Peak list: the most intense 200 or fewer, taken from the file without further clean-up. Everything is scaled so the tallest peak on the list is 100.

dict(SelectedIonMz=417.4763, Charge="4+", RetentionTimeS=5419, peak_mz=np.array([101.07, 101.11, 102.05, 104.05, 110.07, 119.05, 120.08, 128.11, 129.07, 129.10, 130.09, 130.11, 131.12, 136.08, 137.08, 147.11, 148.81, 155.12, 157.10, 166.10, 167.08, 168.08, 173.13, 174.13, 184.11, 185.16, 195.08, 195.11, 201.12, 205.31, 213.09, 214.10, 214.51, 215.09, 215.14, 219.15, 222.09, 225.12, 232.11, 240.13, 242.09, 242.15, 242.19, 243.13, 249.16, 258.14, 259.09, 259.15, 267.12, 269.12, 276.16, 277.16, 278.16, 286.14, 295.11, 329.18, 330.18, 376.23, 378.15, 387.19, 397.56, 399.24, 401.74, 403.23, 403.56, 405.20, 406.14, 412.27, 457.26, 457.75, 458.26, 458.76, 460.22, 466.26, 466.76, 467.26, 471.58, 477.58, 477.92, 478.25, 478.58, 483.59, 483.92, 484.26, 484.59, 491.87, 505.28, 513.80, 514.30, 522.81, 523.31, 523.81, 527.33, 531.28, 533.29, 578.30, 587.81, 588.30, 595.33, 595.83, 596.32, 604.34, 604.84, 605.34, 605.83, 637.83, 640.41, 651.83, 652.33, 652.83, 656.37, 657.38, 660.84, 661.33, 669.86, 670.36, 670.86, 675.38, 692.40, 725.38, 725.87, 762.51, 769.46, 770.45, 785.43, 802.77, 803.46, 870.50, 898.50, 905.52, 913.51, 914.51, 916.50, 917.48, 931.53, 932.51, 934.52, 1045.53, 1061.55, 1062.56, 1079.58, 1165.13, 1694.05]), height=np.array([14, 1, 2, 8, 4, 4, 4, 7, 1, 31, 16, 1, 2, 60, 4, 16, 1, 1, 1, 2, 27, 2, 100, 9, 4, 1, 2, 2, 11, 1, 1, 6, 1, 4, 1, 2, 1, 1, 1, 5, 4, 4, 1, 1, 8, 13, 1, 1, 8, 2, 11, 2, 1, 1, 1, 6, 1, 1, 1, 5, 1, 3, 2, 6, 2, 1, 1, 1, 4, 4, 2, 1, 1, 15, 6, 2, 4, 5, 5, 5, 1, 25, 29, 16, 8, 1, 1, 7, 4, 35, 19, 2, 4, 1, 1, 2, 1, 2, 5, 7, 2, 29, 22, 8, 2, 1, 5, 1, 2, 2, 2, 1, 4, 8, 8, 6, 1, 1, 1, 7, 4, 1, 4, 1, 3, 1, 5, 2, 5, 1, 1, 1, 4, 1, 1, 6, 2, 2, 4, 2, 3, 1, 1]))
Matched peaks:
| m/z | ion |
|---|---|
| 101.07 | immonium Q |
| 101.11 | immonium K |
| 102.05 | immonium E |
| 104.05 | immonium M |
| 129.10 | y1-H2O+ |
| 130.09 | y1-NH3+ |
| 130.11 | y1-H2O+ 13C |
| 136.08 | immonium Y |
| 137.08 | immonium Y 13C |
| 147.11 | y1+ |
| 173.13 | a2+ |
| 174.13 | a2+ 13C |
| 201.12 | b2+ |
| 215.14 | int LE-CO |
| 225.12 | int LE-H2O |
| 242.15 | int LQ |
| 242.19 | int LK |
| 243.13 | int LE |
| 249.16 | int YL-CO |
| 258.14 | y2-H2O+ |
| 259.09 | int EE |
| 259.15 | y2-H2O+ 13C |
| 267.12 | int MY-CO |
| 276.16 | y2+ |
| 277.16 | int YL |
| 278.16 | int YL 13C |
| 295.11 | int MY |
| 329.18 | b3+ |
| 330.18 | b3+ 13C |
| 387.19 | y3-H2O+ |
| 399.24 | int LER |
| 401.74 | y6++ |
| 403.23 | y9+++ |
| 403.56 | y9+++ 13C |
| 405.20 | y3+ |
| 457.26 | y7-H2O++ |
| 457.75 | y7-NH3++ |
| 458.26 | y7-NH3++ 13C |
| 458.76 | y7-NH3++ 13C2 |
| 460.22 | b4+ |
| 466.26 | y7++ |
| 466.76 | y7++ 13C |
| 467.26 | y7++ 13C2 |
| 513.80 | y8-H2O++ |
| 514.30 | y8-H2O++ 13C |
| 522.81 | y8++ |
| 523.31 | y8++ 13C |
| 523.81 | y8++ 13C2 |
| 527.33 | int ERLK |
| 533.29 | y4+ |
| 595.33 | y9-H2O++ |
| 595.83 | y9-NH3++ |
| 604.34 | y9++ |
| 604.84 | y9++ 13C |
| 605.34 | y9++ 13C2 |
| 669.86 | y10++ |
| 670.36 | y10++ 13C |
| 670.86 | y10++ 13C2 |
| 725.38 | y11-NH3++ |
| 725.87 | y11-NH3++ 13C |
| 913.51 | y7-H2O+ |
| 931.53 | y7+ |
Possible peptides:
1. SLQMYLERLKEEK, 99%
Modifications: none
Precursor error: +0.1 ppm
Intensity explained: 66%
Bond coverage: 10 of 12
Protein: Enoyl-CoA delta isomerase 1, mitochondrial (ECI1, P42126)
Location: 289-301
Measured neutral mass: 1665.876 Da

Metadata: The specimen is from Homo sapiens. Sample details: method: Q Exactive, LC-MS/MS. Enzyme: trypsin. MS/MS fragmentation: HCD.